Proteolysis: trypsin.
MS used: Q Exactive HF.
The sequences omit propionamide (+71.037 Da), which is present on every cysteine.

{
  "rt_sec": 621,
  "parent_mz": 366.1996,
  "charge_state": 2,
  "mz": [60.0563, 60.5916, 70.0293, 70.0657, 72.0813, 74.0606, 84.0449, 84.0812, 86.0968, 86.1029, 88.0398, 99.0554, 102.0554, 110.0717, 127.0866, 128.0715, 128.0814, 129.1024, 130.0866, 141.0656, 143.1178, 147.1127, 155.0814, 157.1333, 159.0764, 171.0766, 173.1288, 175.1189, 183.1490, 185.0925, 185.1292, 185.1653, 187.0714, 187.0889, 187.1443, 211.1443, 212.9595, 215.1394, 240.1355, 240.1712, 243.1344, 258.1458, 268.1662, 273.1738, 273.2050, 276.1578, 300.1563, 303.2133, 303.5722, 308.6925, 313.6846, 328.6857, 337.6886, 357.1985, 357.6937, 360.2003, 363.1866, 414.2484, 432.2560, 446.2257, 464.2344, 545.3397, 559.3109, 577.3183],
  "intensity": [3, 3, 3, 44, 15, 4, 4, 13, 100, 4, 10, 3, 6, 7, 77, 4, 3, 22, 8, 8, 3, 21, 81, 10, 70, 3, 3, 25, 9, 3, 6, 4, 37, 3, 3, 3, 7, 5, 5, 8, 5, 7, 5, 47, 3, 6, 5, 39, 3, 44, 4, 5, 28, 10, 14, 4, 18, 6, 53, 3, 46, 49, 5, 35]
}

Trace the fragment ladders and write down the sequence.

The precursor has m/z 366.1996 and charge 2+, which gives a neutral mass of 730.385 Da.

Beginning at water plus a proton (19.018), read the y ions from the C-terminus:
y1 147.1127: +128.0949 = K
y2 276.1578: +129.0451 = E
y3 363.1866: +87.0288 = S
y4 464.2344: +101.0478 = T
y5 577.3183: +113.0839 = L/I
Last y -> MH+ (whole peptide): 154.07 = possibly G + P

b ions read from the N-terminal end; the starting point is a proton (1.007):
b2 155.0814: +154.0741 = possibly G + P
b3 268.1662: +113.0848 = L/I

These steps get as far as [154.0741 Da]LTSEK, leaving the gaps open. L = Leu or Ile.

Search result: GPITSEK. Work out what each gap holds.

GP accounts for the 154.0741 gap (calc. 154.074).
Calculated mass 730.386 Da; observed 730.385 Da.

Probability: 99%
Fragment ions: 147.1127 = y1; 276.1578 = y2; 363.1866 = y3; 464.2344 = y4; 577.3183 = y5; 337.6886 = y6++; 155.0814 = b2; 268.1662 = b3; 129.1024 = y1-H2O; 130.0866 = y1-NH3; 258.1458 = y2-H2O; 446.2257 = y4-H2O; 559.3109 = y5-H2O; 328.6857 = y6-H2O++; 127.0866 = a2; 240.1712 = a3; 357.1985 = precursor-H2O++; 183.1490 = internal PI-CO; 187.1443 = internal IT-CO; 211.1443 = internal PI; 215.1394 = internal IT; 70.0657 = imm(P); 74.0606 = imm(T); 84.0449 = imm(E-H2O); 84.0812 = imm(K-NH3); 86.0968 = imm(L/I); 102.0554 = imm(E)